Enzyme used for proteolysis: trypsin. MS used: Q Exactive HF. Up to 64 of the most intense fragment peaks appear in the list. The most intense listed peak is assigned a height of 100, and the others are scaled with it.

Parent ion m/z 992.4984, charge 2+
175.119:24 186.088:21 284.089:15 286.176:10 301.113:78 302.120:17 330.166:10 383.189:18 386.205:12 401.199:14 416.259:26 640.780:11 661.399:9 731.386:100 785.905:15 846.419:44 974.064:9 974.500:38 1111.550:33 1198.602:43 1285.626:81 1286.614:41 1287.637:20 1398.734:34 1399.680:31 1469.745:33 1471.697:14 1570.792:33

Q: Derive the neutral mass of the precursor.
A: 1982.982 Da = 2 × (m/z − 1.00728).

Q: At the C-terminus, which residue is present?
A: R, that is, arginine.

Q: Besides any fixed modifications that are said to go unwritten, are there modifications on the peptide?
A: No modifications to list.

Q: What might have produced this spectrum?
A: GQDLTALSSHKDWEQIR [almost certain, 99%]

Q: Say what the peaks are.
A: 175.119 [y1 +R] | 416.259 [y3 +QI] | 731.386 [y5 +WE] | 846.419 [y6 +D] | 974.500 [y7 +K] | 1111.550 [y8 +H] | 1198.602 [y9 +S] | 1285.626 [y10 +S] | 1398.734 [y11 +L] | 1469.745 [y12 +A] | 1570.792 [y13 +T] | 785.905 [y13(2+)] | 186.088 [b2 +GQ] | 301.113 [b3 +D] | 284.089 [b3-NH3] | 286.176 [internal-LTA] | 330.166 [internal-DLT]